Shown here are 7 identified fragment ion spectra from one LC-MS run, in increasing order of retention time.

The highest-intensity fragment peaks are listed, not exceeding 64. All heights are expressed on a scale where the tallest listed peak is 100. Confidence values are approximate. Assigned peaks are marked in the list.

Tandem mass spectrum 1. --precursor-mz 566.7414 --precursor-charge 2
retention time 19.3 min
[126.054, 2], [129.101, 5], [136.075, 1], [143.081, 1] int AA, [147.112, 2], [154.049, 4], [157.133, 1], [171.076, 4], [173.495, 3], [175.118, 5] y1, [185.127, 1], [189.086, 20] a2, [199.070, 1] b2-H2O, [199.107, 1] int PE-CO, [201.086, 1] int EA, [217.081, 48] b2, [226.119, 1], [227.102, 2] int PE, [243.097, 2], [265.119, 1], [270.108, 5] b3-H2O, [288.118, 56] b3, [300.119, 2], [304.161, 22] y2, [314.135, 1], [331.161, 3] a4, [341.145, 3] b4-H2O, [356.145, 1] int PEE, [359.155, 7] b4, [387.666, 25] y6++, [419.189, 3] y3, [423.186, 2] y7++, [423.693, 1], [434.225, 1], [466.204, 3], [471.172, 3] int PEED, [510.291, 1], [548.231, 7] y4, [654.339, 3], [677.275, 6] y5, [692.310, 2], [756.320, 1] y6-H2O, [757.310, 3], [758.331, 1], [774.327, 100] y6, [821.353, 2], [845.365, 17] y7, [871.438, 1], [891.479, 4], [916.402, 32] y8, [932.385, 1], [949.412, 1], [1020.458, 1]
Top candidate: SEAAPEEDER 99%
Matched intensity: 87%
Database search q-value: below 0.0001
Species: Mus musculus
Order taken from the database: S1-E2

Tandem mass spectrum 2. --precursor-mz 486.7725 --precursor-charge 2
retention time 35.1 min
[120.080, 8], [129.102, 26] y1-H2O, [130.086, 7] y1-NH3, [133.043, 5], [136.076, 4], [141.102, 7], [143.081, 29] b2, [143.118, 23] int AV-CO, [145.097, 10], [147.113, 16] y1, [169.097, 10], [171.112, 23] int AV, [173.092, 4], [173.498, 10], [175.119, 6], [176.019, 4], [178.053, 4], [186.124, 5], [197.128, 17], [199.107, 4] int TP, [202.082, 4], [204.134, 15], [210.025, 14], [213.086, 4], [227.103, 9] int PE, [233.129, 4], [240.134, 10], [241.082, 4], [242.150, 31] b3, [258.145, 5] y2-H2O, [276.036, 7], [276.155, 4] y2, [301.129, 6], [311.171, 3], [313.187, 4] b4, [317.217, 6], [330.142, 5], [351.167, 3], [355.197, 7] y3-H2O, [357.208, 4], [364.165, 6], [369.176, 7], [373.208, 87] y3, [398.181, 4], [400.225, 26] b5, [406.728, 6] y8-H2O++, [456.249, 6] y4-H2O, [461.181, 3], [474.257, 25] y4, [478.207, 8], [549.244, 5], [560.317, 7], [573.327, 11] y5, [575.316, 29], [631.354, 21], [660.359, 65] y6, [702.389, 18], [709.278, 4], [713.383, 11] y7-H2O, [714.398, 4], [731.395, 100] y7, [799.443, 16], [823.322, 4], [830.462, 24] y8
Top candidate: AAVASVTPEK 99%
Matched intensity: 63%
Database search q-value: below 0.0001
Species: Mus musculus
Order taken from the database: none
Another precursor seems to contribute: NDPYHPDHFNC(cam)ANC(cam)GK (4+, m/z 487.20): y2 (204.134), y3 (364.165), y4 (478.207), y5 (549.244), y6 (709.278), y7 (823.322)

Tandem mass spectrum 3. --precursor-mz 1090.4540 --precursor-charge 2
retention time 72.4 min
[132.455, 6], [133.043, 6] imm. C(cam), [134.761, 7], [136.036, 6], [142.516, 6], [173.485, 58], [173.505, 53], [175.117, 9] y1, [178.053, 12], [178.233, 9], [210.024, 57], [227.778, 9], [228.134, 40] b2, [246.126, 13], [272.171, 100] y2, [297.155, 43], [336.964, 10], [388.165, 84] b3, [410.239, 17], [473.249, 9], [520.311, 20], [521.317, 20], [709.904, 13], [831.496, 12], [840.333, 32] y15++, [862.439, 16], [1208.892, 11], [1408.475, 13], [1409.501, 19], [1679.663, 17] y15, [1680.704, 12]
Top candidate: VQC(cam)IPGNTSC(cam)C(cam)DC(cam)GLADPR 90%
Matched intensity: 39%
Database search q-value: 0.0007
Species: Mus musculus
Order taken from the database: V1-Q2, P5-D17

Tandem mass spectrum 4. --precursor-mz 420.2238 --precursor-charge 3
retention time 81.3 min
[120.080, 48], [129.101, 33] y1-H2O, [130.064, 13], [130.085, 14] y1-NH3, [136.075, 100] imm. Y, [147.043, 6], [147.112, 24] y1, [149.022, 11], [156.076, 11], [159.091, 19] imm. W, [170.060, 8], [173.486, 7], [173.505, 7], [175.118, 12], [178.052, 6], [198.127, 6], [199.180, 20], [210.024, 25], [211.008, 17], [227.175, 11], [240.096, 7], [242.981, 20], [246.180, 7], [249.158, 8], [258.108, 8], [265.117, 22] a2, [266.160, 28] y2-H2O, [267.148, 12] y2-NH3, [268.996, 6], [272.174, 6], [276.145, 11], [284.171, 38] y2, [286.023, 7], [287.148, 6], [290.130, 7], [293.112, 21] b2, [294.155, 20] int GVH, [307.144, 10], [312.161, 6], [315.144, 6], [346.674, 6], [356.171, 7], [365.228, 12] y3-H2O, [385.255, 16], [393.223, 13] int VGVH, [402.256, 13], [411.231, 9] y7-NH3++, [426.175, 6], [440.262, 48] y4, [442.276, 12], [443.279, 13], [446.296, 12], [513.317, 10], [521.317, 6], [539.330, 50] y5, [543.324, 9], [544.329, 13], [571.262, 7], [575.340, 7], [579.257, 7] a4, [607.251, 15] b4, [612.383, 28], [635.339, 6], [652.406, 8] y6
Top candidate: YEQWIVGVHK 99%
Matched intensity: 50%
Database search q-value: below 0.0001
Species: Mus musculus
Order taken from the database: Y1-E2, Q3-W4, G7-V8

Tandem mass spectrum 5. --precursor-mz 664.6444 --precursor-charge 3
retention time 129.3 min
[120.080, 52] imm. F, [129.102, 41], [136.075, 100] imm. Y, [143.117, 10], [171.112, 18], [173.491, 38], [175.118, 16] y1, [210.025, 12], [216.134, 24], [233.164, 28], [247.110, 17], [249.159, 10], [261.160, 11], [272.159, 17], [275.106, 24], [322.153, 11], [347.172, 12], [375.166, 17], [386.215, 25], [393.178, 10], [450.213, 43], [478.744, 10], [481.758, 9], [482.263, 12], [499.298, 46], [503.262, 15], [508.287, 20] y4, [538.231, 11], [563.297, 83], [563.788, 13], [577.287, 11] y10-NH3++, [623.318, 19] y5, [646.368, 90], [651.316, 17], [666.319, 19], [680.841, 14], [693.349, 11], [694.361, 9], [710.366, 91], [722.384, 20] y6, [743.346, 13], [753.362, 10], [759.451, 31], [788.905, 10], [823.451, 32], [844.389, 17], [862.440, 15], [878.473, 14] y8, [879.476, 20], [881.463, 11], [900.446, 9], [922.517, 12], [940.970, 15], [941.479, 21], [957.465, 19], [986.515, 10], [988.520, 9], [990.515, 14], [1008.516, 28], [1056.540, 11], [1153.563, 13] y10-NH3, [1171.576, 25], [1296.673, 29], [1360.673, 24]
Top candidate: SC(cam)AEFVQEYGVVDGIYR 90%
Matched intensity: 18%
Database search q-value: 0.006
Species: Mus musculus
Order taken from the database: S1-Y9, G10-V11, G14-Y16
Another precursor seems to contribute: LGTFSKPGGYYLFLQM(ox)R (3+, m/z 665.35): b2 (171.112), b3 (272.159), y2 (322.153), y3 (450.213), y4 (563.297), y5 (710.366), y6 (823.451), y7 (986.515), b10 (1008.516), b11 (1171.576), y11 (1360.673)

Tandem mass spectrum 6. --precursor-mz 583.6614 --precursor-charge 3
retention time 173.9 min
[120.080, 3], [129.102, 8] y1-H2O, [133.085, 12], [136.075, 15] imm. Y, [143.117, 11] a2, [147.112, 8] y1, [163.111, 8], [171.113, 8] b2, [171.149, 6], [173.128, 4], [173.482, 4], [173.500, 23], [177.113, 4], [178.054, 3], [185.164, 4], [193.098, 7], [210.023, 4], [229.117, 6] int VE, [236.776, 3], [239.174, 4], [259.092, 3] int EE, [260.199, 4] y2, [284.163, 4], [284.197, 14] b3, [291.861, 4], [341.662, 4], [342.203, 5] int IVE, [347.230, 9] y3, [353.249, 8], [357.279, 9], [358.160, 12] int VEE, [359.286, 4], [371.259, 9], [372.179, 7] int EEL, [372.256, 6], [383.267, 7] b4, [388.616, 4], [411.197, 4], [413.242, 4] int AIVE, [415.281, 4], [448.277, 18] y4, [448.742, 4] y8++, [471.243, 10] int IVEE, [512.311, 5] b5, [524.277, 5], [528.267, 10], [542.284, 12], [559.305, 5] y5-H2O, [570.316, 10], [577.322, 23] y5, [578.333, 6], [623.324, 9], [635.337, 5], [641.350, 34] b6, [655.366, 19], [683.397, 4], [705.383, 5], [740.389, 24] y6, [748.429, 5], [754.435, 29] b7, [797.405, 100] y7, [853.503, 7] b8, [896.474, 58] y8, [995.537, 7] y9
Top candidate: VAIVEELVVGYETSLK 99%
Matched intensity: 65%
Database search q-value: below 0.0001
Species: Mus musculus
Order taken from the database: V1-A2

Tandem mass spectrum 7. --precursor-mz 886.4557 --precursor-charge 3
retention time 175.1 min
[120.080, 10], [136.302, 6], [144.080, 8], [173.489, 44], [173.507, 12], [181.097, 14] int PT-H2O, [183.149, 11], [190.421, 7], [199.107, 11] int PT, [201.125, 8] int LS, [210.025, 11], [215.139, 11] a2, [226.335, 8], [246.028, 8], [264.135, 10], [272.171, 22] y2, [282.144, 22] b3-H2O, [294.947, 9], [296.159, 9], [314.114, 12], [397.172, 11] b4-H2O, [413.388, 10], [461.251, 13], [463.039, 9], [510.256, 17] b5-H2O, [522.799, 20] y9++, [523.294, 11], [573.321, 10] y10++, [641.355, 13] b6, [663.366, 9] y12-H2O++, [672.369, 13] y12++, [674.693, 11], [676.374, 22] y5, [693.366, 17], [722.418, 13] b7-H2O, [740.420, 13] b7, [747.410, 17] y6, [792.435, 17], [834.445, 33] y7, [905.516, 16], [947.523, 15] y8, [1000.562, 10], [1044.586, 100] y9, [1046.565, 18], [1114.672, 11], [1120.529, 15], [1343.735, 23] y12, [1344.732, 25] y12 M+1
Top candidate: ELGDLLVDNMDVPTTPLSAYQIPR 90%
Matched intensity: 58%
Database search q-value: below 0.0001
Species: Mus musculus
Order taken from the database: E1-L6, D8-V12, P13-T14, Y20-I22, P23-R24

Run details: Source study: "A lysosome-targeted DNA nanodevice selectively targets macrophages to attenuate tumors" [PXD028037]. Species sampled: Mus musculus. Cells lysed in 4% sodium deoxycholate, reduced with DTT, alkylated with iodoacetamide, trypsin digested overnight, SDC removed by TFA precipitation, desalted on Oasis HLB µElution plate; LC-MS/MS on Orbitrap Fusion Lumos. Proteins were subjected to digestion with trypsin. Fragmentation: HCD; instrument: Orbitrap Fusion Lumos.